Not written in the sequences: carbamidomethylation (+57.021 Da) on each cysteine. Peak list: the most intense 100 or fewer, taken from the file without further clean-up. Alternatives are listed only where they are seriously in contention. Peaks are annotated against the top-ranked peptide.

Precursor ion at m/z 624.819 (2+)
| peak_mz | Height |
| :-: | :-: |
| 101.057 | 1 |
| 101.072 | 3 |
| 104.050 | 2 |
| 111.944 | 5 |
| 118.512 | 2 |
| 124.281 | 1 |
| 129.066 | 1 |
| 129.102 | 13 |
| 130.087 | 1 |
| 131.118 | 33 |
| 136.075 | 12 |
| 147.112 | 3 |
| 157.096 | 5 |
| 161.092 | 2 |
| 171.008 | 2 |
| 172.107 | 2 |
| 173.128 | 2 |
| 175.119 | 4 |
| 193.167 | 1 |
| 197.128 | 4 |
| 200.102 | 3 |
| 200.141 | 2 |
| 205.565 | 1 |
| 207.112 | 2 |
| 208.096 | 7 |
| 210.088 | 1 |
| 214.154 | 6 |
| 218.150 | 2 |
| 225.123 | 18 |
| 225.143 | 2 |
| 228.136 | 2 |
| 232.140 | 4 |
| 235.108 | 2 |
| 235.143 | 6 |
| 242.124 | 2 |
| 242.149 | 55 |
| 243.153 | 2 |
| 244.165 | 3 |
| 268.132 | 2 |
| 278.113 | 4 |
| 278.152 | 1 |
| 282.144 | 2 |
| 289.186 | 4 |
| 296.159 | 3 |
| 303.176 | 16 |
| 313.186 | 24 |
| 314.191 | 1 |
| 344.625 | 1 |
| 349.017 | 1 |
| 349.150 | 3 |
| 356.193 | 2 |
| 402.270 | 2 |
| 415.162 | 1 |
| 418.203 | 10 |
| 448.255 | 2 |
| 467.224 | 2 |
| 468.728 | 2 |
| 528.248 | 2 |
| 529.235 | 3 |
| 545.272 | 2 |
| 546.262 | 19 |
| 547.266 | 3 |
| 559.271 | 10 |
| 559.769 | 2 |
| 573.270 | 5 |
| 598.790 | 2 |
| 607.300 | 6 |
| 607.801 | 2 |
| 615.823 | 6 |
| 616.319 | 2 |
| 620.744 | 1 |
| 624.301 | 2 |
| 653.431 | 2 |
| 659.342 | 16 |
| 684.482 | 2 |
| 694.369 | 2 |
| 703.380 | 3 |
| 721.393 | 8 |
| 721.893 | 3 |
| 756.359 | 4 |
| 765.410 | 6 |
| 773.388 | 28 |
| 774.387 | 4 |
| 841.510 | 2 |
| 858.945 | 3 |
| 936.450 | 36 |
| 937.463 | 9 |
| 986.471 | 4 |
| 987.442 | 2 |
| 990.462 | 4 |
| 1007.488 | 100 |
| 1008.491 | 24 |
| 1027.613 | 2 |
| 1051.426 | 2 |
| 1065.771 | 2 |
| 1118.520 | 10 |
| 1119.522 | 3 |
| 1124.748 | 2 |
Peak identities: 101.072 immonium Q, 129.066 AG internal, 136.075 immonium Y, 172.107 QA-CO internal, 175.119 y1, 200.102 QA internal, 207.112 AY-CO internal, 214.154 a2, 225.123 b2-NH3, 228.136 NL internal, 232.140 y2, 235.108 AY internal, 242.149 b2, 243.153 b2 iso1, 278.113 YN internal, 296.159 b3-NH3, 303.176 y3, 313.186 b3, 314.191 b3 iso1, 349.150 AYN internal, 356.193 NLQ internal, 418.203 y4, 468.728 y8++, 528.248 y5-H2O, 529.235 y5-NH3, 546.262 y5, 547.266 y5 iso1, 559.271 y10-H2O++, 559.769 y10-H2O++ iso1, 573.270 b5-NH3, 659.342 y6, 703.380 b6, 756.359 y7-NH3, 773.388 y7, 774.387 y7 iso1, 936.450 y8, 990.462 y9-NH3, 1007.488 y9, 1008.491 y9 iso1, 1118.520 y10-NH3, 1119.522 y10-NH3 iso1
ID: LQAYNLQDAGR [confident]
Mods: none
Calculated mass: 1247.6258 Da
Matched intensity: 70%
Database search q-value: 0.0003
Protein match: GTP cyclohydrolase II domain-containing protein (AXG93_2402s1330, A0A176VTD7)
Species: Marchantia polymorpha
Observed mass: 1247.623 Da
Residues whose order the peaks leave open: L1-Q2

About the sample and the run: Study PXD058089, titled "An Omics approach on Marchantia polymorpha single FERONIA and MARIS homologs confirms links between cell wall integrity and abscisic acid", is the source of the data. Sample from Marchantia polymorpha. Experimental condition: run type: fraction series; material: thallus with rhizoids; pooled conditions: Tak-1, Tak-2, Mpfer-1, Mpmri-1; extract: strong cation exchange fractionation; fraction: SCX fraction 5. Proteins were proteolysed with trypsin. Instrument: Q Exactive Plus; fragmentation: HCD.